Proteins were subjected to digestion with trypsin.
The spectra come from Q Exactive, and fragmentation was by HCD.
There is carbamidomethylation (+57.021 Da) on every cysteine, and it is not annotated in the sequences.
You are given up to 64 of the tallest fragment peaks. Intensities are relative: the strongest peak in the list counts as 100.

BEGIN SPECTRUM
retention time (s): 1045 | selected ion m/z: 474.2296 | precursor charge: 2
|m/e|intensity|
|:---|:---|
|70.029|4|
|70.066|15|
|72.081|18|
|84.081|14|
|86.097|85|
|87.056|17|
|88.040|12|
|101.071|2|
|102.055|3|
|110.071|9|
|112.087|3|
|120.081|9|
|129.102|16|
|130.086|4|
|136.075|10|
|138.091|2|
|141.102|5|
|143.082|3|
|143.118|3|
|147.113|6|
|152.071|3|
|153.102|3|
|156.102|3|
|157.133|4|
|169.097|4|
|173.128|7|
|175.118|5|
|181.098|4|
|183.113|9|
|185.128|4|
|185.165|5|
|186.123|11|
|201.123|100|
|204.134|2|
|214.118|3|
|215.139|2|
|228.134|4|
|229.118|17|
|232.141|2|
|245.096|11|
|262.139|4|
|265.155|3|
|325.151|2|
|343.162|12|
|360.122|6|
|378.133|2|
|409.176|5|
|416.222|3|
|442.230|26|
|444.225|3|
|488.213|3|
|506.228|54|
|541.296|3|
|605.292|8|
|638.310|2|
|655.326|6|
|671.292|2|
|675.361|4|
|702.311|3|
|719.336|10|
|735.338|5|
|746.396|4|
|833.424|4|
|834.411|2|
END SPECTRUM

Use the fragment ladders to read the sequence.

Charge 2+ and m/z 474.2296 put the neutral mass of the precursor at 946.445 Da.

For the y series, read from the C-terminus and start from water plus a proton (19.018):
y1 147.113: +128.095 = K
y2 262.139: +115.026 = D
y3 409.176: +147.037 = M(+15.99)
y4 506.228: +97.052 = P
y5 605.292: +99.064 = V
y6 719.336: +114.044 = N
Delta mass, final y ion to intact peptide (MH+): 228.12 = tentatively D + L/I, or E + V, order unknown

From the N-terminus, the b series, with one proton (1.007) as its origin:
b2 229.118: +228.111 = tentatively D + L/I, or E + V, or M + P, order unknown
b3 343.162: +114.044 = N
b4 442.230: +99.068 = V

Together the steps give (228.111 Da)NVPM(+15.99)DK, with each open stretch written as its mass.

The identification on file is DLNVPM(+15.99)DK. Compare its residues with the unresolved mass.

DL accounts for the 228.111 gap (calc. 228.111).
The peptide's calculated mass is 946.443 Da.

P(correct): 0.99
Peak labels: [(70.066, "Imm-P"), (72.081, "Imm-V"), (84.081, "Imm-K-NH3"), (86.097, "Imm-L/I"), (87.056, "Imm-N"), (88.040, "a1"), (129.102, "y1-H2O"), (130.086, "y1-NH3"), (147.113, "y1"), (186.123, "internal NV-CO"), (201.123, "a2"), (214.118, "internal NV"), (228.134, "internal LN"), (229.118, "b2"), (245.096, "internal PM(+15.99)"), (262.139, "y2"), (325.151, "b3-H2O"), (343.162, "b3"), (360.122, "internal PM(+15.99)D"), (409.176, "y3"), (442.230, "b4"), (488.213, "y4-H2O"), (506.228, "y4"), (541.296, "y5-CH4SO"), (605.292, "y5"), (702.311, "y6-NH3"), (719.336, "y6")]